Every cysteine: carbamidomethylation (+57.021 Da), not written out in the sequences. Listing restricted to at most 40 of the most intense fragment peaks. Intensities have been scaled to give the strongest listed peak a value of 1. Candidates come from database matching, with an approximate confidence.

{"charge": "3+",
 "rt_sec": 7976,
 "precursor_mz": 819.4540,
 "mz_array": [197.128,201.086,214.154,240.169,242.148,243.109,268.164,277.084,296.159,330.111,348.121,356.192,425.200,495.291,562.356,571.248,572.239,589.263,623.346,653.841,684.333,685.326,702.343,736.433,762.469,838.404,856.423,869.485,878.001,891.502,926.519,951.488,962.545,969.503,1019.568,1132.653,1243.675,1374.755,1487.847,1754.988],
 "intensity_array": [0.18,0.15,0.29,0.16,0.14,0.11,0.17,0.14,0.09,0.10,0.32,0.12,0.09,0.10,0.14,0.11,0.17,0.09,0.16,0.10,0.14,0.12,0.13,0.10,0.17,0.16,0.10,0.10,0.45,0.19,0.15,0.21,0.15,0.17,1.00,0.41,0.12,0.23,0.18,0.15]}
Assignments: y5 (562.356), y7 (762.469), y8 (891.502), y9 (962.545), y10 (1019.568), y11 (1132.653), y13 (1374.755), y14 (1487.847), y17 (1754.988), y17^2 (878.001), b2 (242.148), b5 (589.263), b6 (702.343), b8 (856.423), b9 (969.503), y12-17 (1243.675), y17-17^2 (869.485), b3-17 (296.159), b4-17 (425.200), b5-18 (571.248), b5-17 (572.239), b6-18 (684.333), b6-17 (685.326), b8-18 (838.404), b9-18 (951.488), a2 (214.154), internal AE (201.086), internal NQ (243.109), internal LPG (268.164), internal EM[Oxidation] (277.084), internal AEM[Oxidation]-18 (330.111), internal AEM[Oxidation] (348.121), internal LNQ (356.192), internal PGILN (495.291), internal PGILNQ (623.346)
Best match: QIAEM[Oxidation]LPGILNQLGAESLSSLKK (prob. 99%)
Calculated monoisotopic mass: 2455.3356 Da | Mass error: +1.9 ppm | Cleavages seen: 12 of 22 | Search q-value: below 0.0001 | From protein: Transcription factor BTF3 (MEDL_8644, A0A8S3Q9C1) | Precursor neutral mass: 2455.340 Da | Residues whose order the peaks leave open: Q1-I2, A3-M5, P7-G8, N11-Q12, S17-L18, S19-K23

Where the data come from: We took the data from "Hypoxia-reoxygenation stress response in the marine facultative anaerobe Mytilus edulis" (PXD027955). The material is from Mytilus edulis. Conditions of this sample: material: digestive gland mitochondria; extract: phosphoprotein enrichment; treatment: normoxic control. The peptides result from digestion with trypsin. Instrument | Q Exactive.